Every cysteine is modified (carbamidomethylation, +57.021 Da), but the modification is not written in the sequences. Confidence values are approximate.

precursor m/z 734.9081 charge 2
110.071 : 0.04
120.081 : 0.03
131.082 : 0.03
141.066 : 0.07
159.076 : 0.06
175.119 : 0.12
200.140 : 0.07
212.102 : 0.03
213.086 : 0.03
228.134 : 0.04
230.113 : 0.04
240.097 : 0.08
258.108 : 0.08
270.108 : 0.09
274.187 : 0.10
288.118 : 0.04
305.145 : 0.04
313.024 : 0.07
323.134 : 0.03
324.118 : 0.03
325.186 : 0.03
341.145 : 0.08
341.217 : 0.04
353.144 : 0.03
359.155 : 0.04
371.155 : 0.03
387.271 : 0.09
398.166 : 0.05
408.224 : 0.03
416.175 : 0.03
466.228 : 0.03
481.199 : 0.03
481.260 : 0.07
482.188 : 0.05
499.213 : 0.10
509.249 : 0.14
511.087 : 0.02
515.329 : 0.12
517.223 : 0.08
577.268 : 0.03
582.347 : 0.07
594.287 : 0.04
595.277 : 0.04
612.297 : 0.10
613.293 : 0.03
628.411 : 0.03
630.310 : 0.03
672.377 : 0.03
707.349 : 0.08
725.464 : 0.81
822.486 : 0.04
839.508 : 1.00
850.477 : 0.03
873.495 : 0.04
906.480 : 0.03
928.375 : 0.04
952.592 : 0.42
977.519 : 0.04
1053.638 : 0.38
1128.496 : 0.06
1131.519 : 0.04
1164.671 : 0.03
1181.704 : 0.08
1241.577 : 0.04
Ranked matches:
1. GTEQTINPIQIVR (very strong)
Formula: C63H109N19O21 | Mass error: -2.0 ppm | Residues whose order the peaks leave open: G1-T2
Peak identities:
110.071 : 0.04 <?>
120.081 : 0.03 <?>
131.082 : 0.03 <a2>
141.066 : 0.07 <b2-H2O>
159.076 : 0.06 <b2>
175.119 : 0.12 <y1>
200.140 : 0.07 <int IN-CO>
212.102 : 0.03 <int NP>
213.086 : 0.03 <?>
228.134 : 0.04 <int IN>
230.113 : 0.04 <int QT>
240.097 : 0.08 <int EQ-H2O>
258.108 : 0.08 <int EQ>
270.108 : 0.09 <b3-H2O>
274.187 : 0.10 <y2>
288.118 : 0.04 <b3>
305.145 : 0.04 <?>
313.024 : 0.07 <?>
323.134 : 0.03 <?>
324.118 : 0.03 <?>
325.186 : 0.03 <int INP>
341.145 : 0.08 <int TEQ-H2O>
341.217 : 0.04 <int QIV>
353.144 : 0.03 <?>
359.155 : 0.04 <int TEQ>
371.155 : 0.03 <?>
387.271 : 0.09 <y3>
398.166 : 0.05 <b4-H2O>
408.224 : 0.03 <?>
416.175 : 0.03 <b4>
466.228 : 0.03 <?>
481.199 : 0.03 <?>
481.260 : 0.07 <?>
482.188 : 0.05 <?>
499.213 : 0.10 <b5-H2O>
509.249 : 0.14 <?>
511.087 : 0.02 <?>
515.329 : 0.12 <y4>
517.223 : 0.08 <b5>
577.268 : 0.03 <?>
582.347 : 0.07 <y10-H2O^2>
594.287 : 0.04 <?>
595.277 : 0.04 <?>
612.297 : 0.10 <b6-H2O>
613.293 : 0.03 <?>
628.411 : 0.03 <y5>
630.310 : 0.03 <b6>
672.377 : 0.03 <?>
707.349 : 0.08 <?>
725.464 : 0.81 <y6>
822.486 : 0.04 <y7-NH3>
839.508 : 1.00 <y7>
850.477 : 0.03 <?>
873.495 : 0.04 <?>
906.480 : 0.03 <?>
928.375 : 0.04 <?>
952.592 : 0.42 <y8>
977.519 : 0.04 <?>
1053.638 : 0.38 <y9>
1128.496 : 0.06 <?>
1131.519 : 0.04 <?>
1164.671 : 0.03 <y10-NH3>
1181.704 : 0.08 <y10>
1241.577 : 0.04 <?>

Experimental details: This sample is of Homo sapiens origin. The experiment used HCD for fragmentation.